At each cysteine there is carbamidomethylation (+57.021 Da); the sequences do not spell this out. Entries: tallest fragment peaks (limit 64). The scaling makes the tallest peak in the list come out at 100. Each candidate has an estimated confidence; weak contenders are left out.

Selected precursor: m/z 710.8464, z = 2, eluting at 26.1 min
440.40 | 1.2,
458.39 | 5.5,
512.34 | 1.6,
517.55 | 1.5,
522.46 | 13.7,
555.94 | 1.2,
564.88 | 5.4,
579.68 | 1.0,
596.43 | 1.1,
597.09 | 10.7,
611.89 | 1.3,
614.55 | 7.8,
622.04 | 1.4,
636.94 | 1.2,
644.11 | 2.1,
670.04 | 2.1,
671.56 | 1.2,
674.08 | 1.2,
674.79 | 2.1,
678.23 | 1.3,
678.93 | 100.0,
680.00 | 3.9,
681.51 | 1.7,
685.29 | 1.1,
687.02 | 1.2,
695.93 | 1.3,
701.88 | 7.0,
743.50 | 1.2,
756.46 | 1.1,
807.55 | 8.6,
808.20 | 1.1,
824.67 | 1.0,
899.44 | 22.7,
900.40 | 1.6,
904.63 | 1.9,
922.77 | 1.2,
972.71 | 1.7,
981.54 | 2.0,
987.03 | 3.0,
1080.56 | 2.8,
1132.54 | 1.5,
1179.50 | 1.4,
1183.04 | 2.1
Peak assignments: {"b8": 899.44, "y4": 522.46, "y10++": 597.09, "y7": 807.55, "b5": 614.55, "precursor-H2O++": 701.88, "b8 isotope": 900.40}
ID: IDRNDAVDSM[+15.9949]LR (0.99)
Calculated monoisotopic mass: 1419.6776 Da | Matched intensity: 31% | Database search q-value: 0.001 | Observed mass: 1419.678 Da

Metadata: The sample was prepared from Arabidopsis thaliana. Sample conditions: material: plasma membrane fraction, GFP-trap co-immunoprecipitate. Proteins were cut into peptides with trypsin. MS2 spectra: CID, acquired on LTQ Orbitrap Elite. MS2 resolution: low (0.5 m/z tolerance).